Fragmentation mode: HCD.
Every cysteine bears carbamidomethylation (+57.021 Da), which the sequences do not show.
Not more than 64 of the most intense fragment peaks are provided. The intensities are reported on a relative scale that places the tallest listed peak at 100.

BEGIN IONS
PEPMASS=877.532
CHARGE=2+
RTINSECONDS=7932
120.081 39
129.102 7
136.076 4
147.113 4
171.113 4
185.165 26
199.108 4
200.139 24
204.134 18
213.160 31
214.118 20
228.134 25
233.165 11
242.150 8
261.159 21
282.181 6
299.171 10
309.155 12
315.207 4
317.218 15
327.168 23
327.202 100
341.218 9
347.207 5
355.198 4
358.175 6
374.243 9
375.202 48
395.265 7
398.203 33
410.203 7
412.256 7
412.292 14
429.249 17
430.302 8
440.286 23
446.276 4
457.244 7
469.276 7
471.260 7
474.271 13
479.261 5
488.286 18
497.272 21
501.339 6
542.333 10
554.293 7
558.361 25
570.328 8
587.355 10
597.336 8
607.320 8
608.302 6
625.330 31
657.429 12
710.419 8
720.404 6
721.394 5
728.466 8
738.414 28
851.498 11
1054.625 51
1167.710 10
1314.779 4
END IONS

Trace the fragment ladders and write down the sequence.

The precursor appears at m/z 877.532 with charge 2+; its neutral mass is 1753.049 Da.

y series, read from the C-terminus, beginning at water plus a proton (19.018):
y1 147.113: +128.095 = K
y2 204.134: +57.021 = G
y3 317.218: +113.084 = L/I
y4 430.302: +113.084 = L/I
y5 501.339: +71.037 = A
y6 558.361: +57.022 = G
y7 657.429: +99.068 = V
y8 728.466: +71.037 = A
y ion 1054.625: +326.159 = residues not identified by this step
y ion 1167.710: +113.085 = L/I
y ion 1314.779: +147.069 = F
Delta (MH+ - last y): 439.28 = residues not identified by this step

b ladder from the N-terminus, baseline proton = 1.007:
b2 213.160: +212.153 = maybe L/I + V; order not shown
b3 327.202: +114.042 = N
b4 440.286: +113.084 = L/I
b5 587.355: +147.069 = F

That gives <gap 212.153>NLFL<gap 326.159>AVGALLGK; these steps do not settle the rest. L is written for L/I.

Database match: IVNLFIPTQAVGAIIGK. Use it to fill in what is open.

Gap 212.153 -> IV (212.152)
Gap 326.159 -> PTQ (326.159)
Calculated mass 1753.050 Da; observed 1753.049 Da.

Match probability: 0.99
Ions assigned: [(120.081, "imm(F)"), (129.102, "y1-H2O"), (147.113, "y1"), (171.113, "internal AV"), (185.165, "a2"), (199.108, "internal PT"), (200.139, "internal NL-CO"), (204.134, "y2"), (213.160, "b2"), (214.118, "internal VN"), (228.134, "internal NL"), (233.165, "internal LF-CO"), (242.150, "internal GAI"), (261.159, "internal LF"), (299.171, "internal QAV"), (309.155, "internal PTQ-H2O"), (317.218, "y3"), (327.168, "internal PTQ"), (327.202, "b3"), (341.218, "internal VGAI"), (374.243, "internal LFI"), (375.202, "internal NLF"), (398.203, "internal PTQA"), (412.292, "y4-H2O"), (430.302, "y4"), (440.286, "b4"), (474.271, "internal VNLF"), (488.286, "internal NLFI"), (497.272, "internal PTQAV"), (501.339, "y5"), (554.293, "internal PTQAVG"), (558.361, "y6"), (570.328, "b5-NH3"), (587.355, "b5"), (657.429, "y7"), (728.466, "y8"), (1054.625, "y11"), (1167.710, "y12"), (1314.779, "y13")]